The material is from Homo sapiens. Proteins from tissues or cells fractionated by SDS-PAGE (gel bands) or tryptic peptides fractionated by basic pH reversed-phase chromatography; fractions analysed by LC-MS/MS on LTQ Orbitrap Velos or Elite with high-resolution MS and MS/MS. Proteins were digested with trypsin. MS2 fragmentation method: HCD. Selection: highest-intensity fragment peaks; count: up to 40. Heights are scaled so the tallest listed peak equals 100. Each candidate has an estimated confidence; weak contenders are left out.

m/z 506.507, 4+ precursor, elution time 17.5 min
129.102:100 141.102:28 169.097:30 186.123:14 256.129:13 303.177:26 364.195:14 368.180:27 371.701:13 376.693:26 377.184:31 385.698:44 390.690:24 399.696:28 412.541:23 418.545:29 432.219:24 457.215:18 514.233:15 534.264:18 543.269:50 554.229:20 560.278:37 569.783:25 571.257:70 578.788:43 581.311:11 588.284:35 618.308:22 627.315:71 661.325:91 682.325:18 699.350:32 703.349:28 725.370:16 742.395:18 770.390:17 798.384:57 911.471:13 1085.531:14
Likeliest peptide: [Carbamyl]-RQEGGKAPASSLHTQEAGR (very strong)
PTMs: carbamylation on the N-terminus
Elemental formula: C81H135N31O30
Theoretical neutral mass: 2021.9991 Da
Intensity explained: 78%
Organism: Homo sapiens
Measured neutral mass: 2021.999 Da
Peak labels:
141.102,int AP-28
169.097,int AP
186.123,int GK
256.129,int PAS
303.177,y3
376.693,b7-18^2+
377.184,b7-17^2+
385.698,b7^2+
390.690,y7-18^2+
399.696,y7^2+
418.545,y12^3+
432.219,y4
457.215,b3
514.233,b4
534.264,y10-18^2+
543.269,y10^2+
554.229,b5-17
560.278,y5
569.783,y11-18^2+
571.257,b5
578.788,y11^2+
618.308,y12-18^2+
627.315,y12^2+
661.325,y6
682.325,b6-17
699.350,b6
742.395,a7
770.390,b7
798.384,y7
911.471,y8
1085.531,y10